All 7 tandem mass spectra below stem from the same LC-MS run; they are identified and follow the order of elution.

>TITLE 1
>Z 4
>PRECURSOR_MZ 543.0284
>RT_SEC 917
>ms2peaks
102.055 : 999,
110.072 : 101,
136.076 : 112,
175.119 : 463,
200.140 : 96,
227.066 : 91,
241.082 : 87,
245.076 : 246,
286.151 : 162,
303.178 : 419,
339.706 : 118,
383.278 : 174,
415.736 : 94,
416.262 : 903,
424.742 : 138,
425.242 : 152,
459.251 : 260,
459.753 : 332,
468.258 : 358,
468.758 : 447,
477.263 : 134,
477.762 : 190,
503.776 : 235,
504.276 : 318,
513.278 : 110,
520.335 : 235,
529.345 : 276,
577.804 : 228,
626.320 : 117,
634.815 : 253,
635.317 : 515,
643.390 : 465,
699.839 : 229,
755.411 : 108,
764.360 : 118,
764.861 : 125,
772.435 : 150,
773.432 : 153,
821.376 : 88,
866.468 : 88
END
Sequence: RLIHGTSTSAEDEENIIQR
Reliability: 0.99
Modifications: none; Share of listed intensity explained: 61%; Bond coverage: 11 of 18; Observed mass: 2168.084 Da
Marked peaks:
m/z 102.055: Imm-E
m/z 110.072: Imm-H
m/z 175.119: y1+
m/z 227.066: internal-ED-H2O
m/z 245.076: internal-ED
m/z 286.151: y2-NH3+
m/z 303.178: y2+
m/z 339.706: b6++
m/z 383.278: b3+
m/z 416.262: y3+
m/z 424.742: b8-H2O++
m/z 468.258: b9-H2O++
m/z 477.263: b9++
m/z 503.776: b10-H2O++
m/z 520.335: b4+
m/z 529.345: y4+
m/z 634.815: b12++
m/z 643.390: y5+
m/z 755.411: y6-NH3+
m/z 772.435: y6+

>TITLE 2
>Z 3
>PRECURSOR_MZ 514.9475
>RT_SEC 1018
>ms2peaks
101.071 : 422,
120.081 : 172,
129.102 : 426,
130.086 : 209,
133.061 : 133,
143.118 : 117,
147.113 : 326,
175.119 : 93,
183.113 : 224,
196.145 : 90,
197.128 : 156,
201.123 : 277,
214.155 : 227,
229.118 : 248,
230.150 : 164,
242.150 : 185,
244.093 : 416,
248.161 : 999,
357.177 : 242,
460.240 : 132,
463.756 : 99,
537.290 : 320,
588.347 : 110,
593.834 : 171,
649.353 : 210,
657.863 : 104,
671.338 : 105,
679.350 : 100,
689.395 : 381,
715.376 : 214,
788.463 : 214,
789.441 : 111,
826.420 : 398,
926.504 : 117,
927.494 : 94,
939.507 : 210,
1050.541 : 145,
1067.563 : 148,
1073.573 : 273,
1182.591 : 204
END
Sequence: LDQIFVRPNPDTK
Reliability: 0.99
Modifications: none; Share of listed intensity explained: 63%; Bond coverage: 9 of 12; Observed mass: 1541.821 Da
Marked peaks:
m/z 101.071: Imm-Q
m/z 120.081: Imm-F
m/z 129.102: y1-H2O+
m/z 130.086: y1-NH3+
m/z 147.113: y1+
m/z 201.123: a2+
m/z 229.118: b2+
m/z 230.150: y2-H2O+
m/z 244.093: internal-DQ
m/z 248.161: y2+
m/z 357.177: b3+
m/z 460.240: y4+
m/z 463.756: y8++
m/z 537.290: y9++
m/z 593.834: y10++
m/z 649.353: y11-NH3++
m/z 657.863: y11++
m/z 671.338: y6+
m/z 715.376: y12++
m/z 926.504: y8+
m/z 1073.573: y9+
Another precursor seems to contribute: AGIVTTLQAR [z=2] - y1+ 175.119, b3+ 242.150, y5+ 588.347, y6+ 689.395, y7+ 788.463

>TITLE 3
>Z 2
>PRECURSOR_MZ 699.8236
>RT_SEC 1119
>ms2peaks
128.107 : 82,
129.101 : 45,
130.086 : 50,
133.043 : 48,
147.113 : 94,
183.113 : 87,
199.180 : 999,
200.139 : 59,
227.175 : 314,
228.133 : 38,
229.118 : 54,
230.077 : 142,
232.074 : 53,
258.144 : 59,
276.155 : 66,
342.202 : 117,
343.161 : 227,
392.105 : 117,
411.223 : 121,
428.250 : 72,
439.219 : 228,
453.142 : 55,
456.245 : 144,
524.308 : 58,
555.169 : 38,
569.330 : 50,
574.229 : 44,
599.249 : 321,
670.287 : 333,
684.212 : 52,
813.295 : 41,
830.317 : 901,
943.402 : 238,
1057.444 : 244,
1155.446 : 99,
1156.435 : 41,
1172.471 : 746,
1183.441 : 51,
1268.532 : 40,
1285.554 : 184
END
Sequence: ILDNIC[Carbamidomethyl]AC[Carbamidomethyl]YEK
Reliability: 0.99
Modifications: carbamidomethylation on C6 and carbamidomethylation on C8; Share of listed intensity explained: 92%; Bond coverage: 10 of 10; Observed mass: 1397.633 Da
Marked peaks:
m/z 129.101: y1-H2O+
m/z 130.086: y1-NH3+
m/z 133.043: Imm-C(cam)
m/z 147.113: y1+
m/z 199.180: a2+
m/z 200.139: internal-NI-CO
m/z 227.175: b2+
m/z 228.133: internal-NI
m/z 229.118: internal-LD
m/z 230.077: internal-DN
m/z 232.074: internal-C[Carbamidomethyl]A
m/z 258.144: y2-H2O+
m/z 276.155: y2+
m/z 342.202: b3+
m/z 343.161: internal-LDN
m/z 392.105: internal-C[Carbamidomethyl]AC[Carbamidomethyl]
m/z 428.250: a4+
m/z 439.219: y3+
m/z 453.142: internal-C[Carbamidomethyl]YE
m/z 456.245: b4+
m/z 555.169: internal-C[Carbamidomethyl]AC[Carbamidomethyl]Y
m/z 569.330: b5+
m/z 599.249: y4+
m/z 670.287: y5+
m/z 813.295: y6-NH3+
m/z 830.317: y6+
m/z 943.402: y7+
m/z 1057.444: y8+
m/z 1155.446: y9-NH3+
m/z 1172.471: y9+
m/z 1268.532: y10-NH3+
m/z 1285.554: y10+

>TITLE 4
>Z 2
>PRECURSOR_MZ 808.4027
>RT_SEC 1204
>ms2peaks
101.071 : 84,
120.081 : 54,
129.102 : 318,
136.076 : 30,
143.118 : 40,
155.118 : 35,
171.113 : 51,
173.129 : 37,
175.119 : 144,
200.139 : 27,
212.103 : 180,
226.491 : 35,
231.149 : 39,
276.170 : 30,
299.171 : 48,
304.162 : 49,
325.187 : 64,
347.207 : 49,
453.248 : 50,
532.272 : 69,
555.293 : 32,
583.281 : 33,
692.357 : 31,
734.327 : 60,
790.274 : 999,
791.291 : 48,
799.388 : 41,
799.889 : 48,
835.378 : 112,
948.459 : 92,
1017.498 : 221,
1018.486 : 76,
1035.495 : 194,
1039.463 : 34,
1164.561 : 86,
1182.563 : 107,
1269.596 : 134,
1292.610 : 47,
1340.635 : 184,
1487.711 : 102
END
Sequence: KFASFSLTSDVEER
Reliability: 0.99
Modifications: none; Share of listed intensity explained: 38%; Bond coverage: 11 of 13; Observed mass: 1614.791 Da
Marked peaks:
m/z 120.081: Imm-F
m/z 175.119: y1+
m/z 276.170: b2+
m/z 304.162: y2+
m/z 347.207: b3+
m/z 532.272: y4+
m/z 734.327: y6+
m/z 799.388: precursor-H2O++
m/z 799.889: precursor-NH3++
m/z 835.378: y7+
m/z 948.459: y8+
m/z 1035.495: y9+
m/z 1164.561: y10-H2O+
m/z 1182.563: y10+
m/z 1269.596: y11+
m/z 1340.635: y12+
m/z 1487.711: y13+

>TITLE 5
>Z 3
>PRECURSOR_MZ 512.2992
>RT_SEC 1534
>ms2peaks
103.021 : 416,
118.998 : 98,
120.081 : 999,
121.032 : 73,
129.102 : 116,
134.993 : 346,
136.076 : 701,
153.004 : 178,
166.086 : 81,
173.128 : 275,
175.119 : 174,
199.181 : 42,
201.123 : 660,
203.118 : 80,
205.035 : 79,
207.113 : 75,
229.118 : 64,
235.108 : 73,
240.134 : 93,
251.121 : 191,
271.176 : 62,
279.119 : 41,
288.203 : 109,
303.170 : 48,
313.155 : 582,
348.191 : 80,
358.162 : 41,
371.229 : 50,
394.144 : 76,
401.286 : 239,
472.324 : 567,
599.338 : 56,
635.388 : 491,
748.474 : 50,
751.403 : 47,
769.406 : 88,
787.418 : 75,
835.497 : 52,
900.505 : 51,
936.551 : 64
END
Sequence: DIEKITSLYALIR
Reliability: 0.99
Modifications: none; Share of listed intensity explained: 50%; Bond coverage: 10 of 12; Observed mass: 1533.876 Da
Marked peaks:
m/z 136.076: Imm-Y
m/z 175.119: y1+
m/z 201.123: a2+
m/z 207.113: internal-YA-CO
m/z 229.118: b2+
m/z 235.108: internal-YA
m/z 271.176: y2-NH3+
m/z 288.203: y2+
m/z 348.191: internal-LYA
m/z 358.162: b3+
m/z 371.229: internal-IEK
m/z 401.286: y3+
m/z 472.324: y4+
m/z 599.338: b5+
m/z 635.388: y5+
m/z 748.474: y6+
m/z 769.406: b7-H2O+
m/z 787.418: b7+
m/z 835.497: y7+
m/z 900.505: b8+
m/z 936.551: y8+

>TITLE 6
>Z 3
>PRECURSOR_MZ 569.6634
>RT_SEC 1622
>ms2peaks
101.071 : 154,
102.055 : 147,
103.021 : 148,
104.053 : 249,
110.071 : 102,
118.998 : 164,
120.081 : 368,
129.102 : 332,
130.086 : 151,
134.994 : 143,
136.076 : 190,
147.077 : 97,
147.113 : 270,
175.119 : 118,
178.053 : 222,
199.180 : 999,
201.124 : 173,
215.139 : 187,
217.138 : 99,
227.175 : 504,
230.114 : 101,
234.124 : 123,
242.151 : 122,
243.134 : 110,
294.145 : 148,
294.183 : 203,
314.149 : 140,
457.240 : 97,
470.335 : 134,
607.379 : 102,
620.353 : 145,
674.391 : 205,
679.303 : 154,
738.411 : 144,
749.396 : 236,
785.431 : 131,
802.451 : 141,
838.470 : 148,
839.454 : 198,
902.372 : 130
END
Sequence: LILSMPTLTTTQIFK
Reliability: 0.90
Modifications: none; Share of listed intensity explained: 46%; Bond coverage: 4 of 14; Observed mass: 1705.968 Da
Marked peaks:
m/z 101.071: Imm-Q
m/z 104.053: Imm-M
m/z 120.081: Imm-F
m/z 129.102: y1-H2O+
m/z 130.086: y1-NH3+
m/z 147.113: y1+
m/z 199.180: a2+
m/z 227.175: b2+
m/z 294.183: y2+
m/z 738.411: b7-H2O+
m/z 838.470: y7+

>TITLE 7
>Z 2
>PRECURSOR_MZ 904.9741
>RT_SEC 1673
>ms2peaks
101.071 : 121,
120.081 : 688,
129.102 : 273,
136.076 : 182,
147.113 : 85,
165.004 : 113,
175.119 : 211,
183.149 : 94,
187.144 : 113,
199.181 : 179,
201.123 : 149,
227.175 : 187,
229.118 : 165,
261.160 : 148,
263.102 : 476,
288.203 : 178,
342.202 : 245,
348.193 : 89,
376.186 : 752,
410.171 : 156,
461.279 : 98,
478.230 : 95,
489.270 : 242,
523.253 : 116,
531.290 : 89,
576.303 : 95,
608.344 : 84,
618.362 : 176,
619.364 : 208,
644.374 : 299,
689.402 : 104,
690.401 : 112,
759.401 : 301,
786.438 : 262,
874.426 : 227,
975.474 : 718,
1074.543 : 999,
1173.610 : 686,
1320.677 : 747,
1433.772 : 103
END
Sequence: FDLLFVVTDDINEIR
Reliability: 0.99
Modifications: none; Share of listed intensity explained: 77%; Bond coverage: 12 of 14; Observed mass: 1807.934 Da
Marked peaks:
m/z 120.081: Imm-F
m/z 175.119: y1+
m/z 199.181: internal-LL-CO
m/z 201.123: internal-VT
m/z 227.175: internal-LL
m/z 229.118: internal-DL
m/z 261.160: internal-LF
m/z 263.102: b2+
m/z 288.203: y2+
m/z 342.202: internal-DLL
m/z 348.193: a3+
m/z 376.186: b3+
m/z 461.279: a4+
m/z 489.270: b4+
m/z 531.290: y4+
m/z 644.374: y5+
m/z 759.401: y6+
m/z 874.426: y7+
m/z 975.474: y8+
m/z 1074.543: y9+
m/z 1173.610: y10+
m/z 1320.677: y11+
m/z 1433.772: y12+

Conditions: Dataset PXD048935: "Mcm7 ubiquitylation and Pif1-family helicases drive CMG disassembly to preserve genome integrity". Biological source: Saccharomyces cerevisiae. The sample: strain: W303 background; material: cell extract immunoprecipitate; time: mid S-phase; extract: IgG immunoprecipitation, gel lane cut into 40 slices. The proteins were cleaved with trypsin. Note that the instrument was Orbitrap Exploris 480.